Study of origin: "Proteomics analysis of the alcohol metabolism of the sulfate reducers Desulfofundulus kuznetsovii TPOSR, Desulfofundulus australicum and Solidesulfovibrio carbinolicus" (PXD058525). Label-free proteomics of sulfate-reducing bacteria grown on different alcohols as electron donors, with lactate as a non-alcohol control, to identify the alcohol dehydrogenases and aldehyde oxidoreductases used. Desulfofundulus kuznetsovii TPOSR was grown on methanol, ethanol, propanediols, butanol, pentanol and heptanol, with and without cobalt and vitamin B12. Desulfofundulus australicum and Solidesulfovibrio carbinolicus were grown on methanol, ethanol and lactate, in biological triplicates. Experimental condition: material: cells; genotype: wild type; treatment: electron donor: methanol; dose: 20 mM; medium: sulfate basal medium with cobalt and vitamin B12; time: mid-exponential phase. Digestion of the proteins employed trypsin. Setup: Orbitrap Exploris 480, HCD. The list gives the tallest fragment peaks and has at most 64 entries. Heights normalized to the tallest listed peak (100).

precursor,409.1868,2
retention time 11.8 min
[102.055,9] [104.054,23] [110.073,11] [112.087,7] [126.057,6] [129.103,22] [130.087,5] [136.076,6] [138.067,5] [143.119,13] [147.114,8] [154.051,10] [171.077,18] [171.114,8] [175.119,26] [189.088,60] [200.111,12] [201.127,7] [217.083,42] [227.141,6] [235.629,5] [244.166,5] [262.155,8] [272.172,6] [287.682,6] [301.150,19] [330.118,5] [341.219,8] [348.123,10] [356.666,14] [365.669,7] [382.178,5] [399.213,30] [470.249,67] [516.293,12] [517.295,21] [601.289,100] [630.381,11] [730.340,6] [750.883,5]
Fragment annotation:
y1 +R 175.12
y2 +S 262.16
y3 +H 399.21
y4 +A 470.25
y4++ 235.63
y5 +M 601.29
y5++ 301.15
y6 +E 730.34
y6++ 365.67
b2 +SE 217.08
b3 +M 348.12
y3-NH3 382.18
y6-H2O++ 356.67
b3-H2O 330.12
a2 189.09
imm E 102.06
imm M 104.05
imm H 110.07
imm R-NH3 112.09
Top candidate: SEMAHSR 0.99
Elemental formula: C31H52N12O12S | Precursor error: +5.1 ppm | Matched intensity: 70% | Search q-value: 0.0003 | Specificity: one end was not made by the enzyme